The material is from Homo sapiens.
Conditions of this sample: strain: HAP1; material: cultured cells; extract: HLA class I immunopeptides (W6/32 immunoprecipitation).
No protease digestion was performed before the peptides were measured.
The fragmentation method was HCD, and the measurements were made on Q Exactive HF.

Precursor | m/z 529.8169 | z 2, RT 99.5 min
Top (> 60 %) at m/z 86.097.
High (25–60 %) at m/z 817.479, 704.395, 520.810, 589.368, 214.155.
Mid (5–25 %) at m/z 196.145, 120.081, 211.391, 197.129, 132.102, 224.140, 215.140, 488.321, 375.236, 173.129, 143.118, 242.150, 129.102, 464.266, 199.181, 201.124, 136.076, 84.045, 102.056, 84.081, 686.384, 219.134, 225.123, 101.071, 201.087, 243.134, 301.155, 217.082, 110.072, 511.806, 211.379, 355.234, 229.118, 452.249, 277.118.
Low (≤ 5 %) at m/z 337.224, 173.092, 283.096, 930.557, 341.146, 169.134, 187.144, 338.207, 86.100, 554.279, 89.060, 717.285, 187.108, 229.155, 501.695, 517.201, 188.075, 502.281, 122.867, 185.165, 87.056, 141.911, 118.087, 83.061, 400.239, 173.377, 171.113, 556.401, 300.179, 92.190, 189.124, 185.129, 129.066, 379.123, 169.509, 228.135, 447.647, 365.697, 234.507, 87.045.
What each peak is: 84.045 = imm Q-NH3, 86.097 = imm L/I, 101.071 = a1+, 132.102 = y1+, 187.144 = TI-CO internal, 197.129 = TI-H2O internal, 201.124 = y2-H2O+, 214.155 = a2+, 215.140 = TI internal, 217.082 = DT internal, 219.134 = y2+, 224.140 = b2-H2O+, 225.123 = b2-NH3+, 229.118 = LD internal, 242.150 = b2+, 337.224 = b3-H2O+, 338.207 = b3-NH3+, 355.234 = b3+, 375.236 = y3+, 400.239 = y7-H2O++, 452.249 = b4-H2O+, 464.266 = b8++, 488.321 = y4+, 520.810 = parent-H2O++, 554.279 = b5-NH3+, 589.368 = y5+, 686.384 = y6-H2O+, 704.395 = y6+, 817.479 = y7+, 930.557 = y8+
Potential peptides:
#1 QLLDTIRSL | confident, 99%
PTMs: none
Molecular formula: C46H83N13O15
Theoretical neutral mass: 1057.6132 Da
Cleavages seen: 8 of 8
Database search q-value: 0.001
Precursor neutral mass: 1057.619 Da